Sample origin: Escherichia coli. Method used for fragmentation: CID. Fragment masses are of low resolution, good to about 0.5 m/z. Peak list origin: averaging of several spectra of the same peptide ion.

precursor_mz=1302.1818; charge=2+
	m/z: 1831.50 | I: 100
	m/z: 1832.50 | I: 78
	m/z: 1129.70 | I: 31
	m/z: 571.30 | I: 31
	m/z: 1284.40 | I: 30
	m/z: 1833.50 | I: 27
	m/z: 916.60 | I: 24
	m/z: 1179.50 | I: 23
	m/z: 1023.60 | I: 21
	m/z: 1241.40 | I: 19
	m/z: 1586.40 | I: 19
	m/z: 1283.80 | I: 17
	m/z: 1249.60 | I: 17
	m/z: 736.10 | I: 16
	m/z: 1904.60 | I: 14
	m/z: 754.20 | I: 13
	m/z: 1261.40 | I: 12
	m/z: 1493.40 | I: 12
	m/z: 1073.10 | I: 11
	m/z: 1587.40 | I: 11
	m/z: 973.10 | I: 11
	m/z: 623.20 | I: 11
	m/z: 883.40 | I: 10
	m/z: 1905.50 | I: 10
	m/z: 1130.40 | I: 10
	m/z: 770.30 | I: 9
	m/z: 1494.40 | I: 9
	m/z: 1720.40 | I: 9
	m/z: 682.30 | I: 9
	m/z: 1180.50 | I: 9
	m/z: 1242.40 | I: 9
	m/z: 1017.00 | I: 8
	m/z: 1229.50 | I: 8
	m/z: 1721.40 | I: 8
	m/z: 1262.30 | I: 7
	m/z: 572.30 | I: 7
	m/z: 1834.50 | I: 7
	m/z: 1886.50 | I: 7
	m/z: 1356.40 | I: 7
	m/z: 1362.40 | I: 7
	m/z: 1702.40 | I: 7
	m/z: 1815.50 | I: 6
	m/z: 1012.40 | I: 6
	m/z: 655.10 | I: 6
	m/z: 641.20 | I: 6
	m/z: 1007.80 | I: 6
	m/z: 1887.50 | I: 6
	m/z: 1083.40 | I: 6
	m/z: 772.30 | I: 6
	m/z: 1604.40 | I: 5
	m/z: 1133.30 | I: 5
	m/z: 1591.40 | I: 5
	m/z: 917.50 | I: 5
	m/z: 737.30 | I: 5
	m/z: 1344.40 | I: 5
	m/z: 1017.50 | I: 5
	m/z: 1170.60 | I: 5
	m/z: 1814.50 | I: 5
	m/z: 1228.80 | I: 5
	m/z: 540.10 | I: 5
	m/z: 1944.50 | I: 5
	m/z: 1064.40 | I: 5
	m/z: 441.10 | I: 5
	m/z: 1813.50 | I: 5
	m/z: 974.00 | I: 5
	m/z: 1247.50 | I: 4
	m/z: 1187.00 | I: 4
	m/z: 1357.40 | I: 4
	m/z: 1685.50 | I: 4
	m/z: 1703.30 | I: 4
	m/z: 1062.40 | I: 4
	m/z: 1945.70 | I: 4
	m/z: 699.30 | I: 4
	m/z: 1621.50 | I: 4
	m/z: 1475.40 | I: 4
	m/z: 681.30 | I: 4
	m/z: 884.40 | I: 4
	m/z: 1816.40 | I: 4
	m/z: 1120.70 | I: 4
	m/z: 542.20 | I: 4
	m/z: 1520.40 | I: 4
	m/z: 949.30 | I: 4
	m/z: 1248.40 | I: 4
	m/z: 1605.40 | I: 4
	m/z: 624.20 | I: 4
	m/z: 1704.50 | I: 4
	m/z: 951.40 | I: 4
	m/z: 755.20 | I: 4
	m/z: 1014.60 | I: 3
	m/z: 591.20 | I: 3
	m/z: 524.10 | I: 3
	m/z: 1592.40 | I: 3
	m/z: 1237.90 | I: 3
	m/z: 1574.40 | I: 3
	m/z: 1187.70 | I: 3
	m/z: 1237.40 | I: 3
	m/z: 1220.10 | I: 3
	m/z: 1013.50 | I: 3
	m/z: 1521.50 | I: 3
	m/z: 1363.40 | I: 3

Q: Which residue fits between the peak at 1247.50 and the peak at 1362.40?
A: It works out to 114.90, which fits aspartate (D) (residue mass 115.03).

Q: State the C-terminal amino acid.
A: That is lysine (K).

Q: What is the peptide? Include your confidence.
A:
* ETDIVTLPIQHDSAAELAQPLDVK	99%

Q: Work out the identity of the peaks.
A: 540.10 b5-H2O; 571.30 y5; 572.30 y5+i; 754.20 b7-H2O; 755.20 b7-H2O+i; 770.30 y7; 883.40 y8; 884.40 y8+i; 916.60 y17(2+); 973.10 y18(2+); 1012.40 y9; 1013.50 y9+i; 1017.00 b19(2+); 1023.60 y19(2+); 1073.10 y20(2+); 1083.40 y10; 1129.70 y21(2+); 1179.50 b22(2+); 1187.00 y22(2+); 1237.40 y23(2+); 1241.40 y12; 1242.40 y12+i; 1247.50 b11; 1248.40 b11+i; 1344.40 b12-H2O; 1356.40 y13; 1357.40 y13+i; 1362.40 b12; 1363.40 b12+i; 1475.40 y14-H2O; 1493.40 y14; 1494.40 y14+i; 1520.40 b14; 1521.50 b14+i; 1574.40 b15-NH3; 1591.40 b15; 1592.40 b15+i; 1604.40 y15-NH3; 1605.40 y15-NH3+i; 1621.50 y15; 1702.40 b16-H2O; 1703.30 b16-H2O+i; 1720.40 b16; 1721.40 b16+i; 1815.50 b17-H2O; 1816.40 b17-H2O+i; 1831.50 y17; 1832.50 y17+i; 1886.50 b18-H2O; 1904.60 b18; 1905.50 b18+i

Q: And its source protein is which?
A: Respiratory nitrate reductase 1 alpha chain (narG, P09152), residues 845 to 868.

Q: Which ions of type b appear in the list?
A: b11, b12, b14, b15, b16, b18, b19 and b22.

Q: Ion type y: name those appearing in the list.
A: y5, y7, y8, y9, y10, y12, y13, y14, y15, y17, y18, y19, y20, y21, y22 and y23.